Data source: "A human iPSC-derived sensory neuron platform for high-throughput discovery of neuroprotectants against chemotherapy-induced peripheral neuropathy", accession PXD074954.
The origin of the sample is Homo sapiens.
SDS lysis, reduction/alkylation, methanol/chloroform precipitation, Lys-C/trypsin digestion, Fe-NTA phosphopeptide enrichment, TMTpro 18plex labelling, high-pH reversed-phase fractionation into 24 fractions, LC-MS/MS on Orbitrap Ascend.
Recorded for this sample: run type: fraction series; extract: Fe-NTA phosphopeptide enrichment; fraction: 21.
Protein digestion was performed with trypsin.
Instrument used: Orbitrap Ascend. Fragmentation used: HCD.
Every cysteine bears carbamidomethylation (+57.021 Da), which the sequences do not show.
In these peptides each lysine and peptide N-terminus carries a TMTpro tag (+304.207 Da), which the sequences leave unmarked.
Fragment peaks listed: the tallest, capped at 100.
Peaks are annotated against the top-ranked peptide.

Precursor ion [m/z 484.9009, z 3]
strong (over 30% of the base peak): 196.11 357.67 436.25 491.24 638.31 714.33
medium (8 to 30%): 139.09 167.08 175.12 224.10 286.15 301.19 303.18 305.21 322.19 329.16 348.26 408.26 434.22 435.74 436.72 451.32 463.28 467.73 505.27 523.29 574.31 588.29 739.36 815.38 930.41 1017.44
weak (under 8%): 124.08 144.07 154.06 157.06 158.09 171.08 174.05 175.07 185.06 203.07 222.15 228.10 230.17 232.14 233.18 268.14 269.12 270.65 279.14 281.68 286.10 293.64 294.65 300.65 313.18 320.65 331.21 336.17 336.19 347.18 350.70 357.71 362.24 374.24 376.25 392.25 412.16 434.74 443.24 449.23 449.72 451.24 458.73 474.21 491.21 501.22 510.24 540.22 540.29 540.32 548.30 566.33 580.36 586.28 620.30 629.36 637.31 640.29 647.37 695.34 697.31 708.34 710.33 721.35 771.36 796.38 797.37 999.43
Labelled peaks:
175.12  y1
303.18  y2
434.22  y3
491.24  y4
588.29  y5
294.65  y5(2+)
329.16  y6(2+)
714.33  y7
357.67  y7(2+)
815.38  y8
930.41  y9
1017.44  y10
436.25  b1
523.29  b2
638.31  b3
739.36  b4
796.38  b5
158.09  y1-NH3
286.15  y2-NH3
474.21  y4-NH3
640.29  y6-NH3
320.65  y6-NH3(2+)
697.31  y7-NH3
797.37  y8-H2O
999.43  y10-H2O
505.27  b2-H2O
620.30  b3-H2O
721.35  b4-H2O
408.26  a1
139.09  int S[Dehydrated]P-CO
167.08  int S[Dehydrated]P
175.07  int SD-CO
185.06  int SD-H2O
203.07  int SD
224.10  int GS[Dehydrated]P
228.10  int TGS[Dehydrated]
305.21  tag ion
Best hit: MSDTGS[Dehydrated]PGMQR (0.90)
Modifications: dehydration on S6
Monoisotopic mass: 1451.6822 Da
Matched intensity: 65%
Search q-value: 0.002
Protein: Kinesin-like protein KIF1B (KIF1B, O60333)
Position in protein: 1449-1459
Organism: Homo sapiens
Order not shown by the fragments: none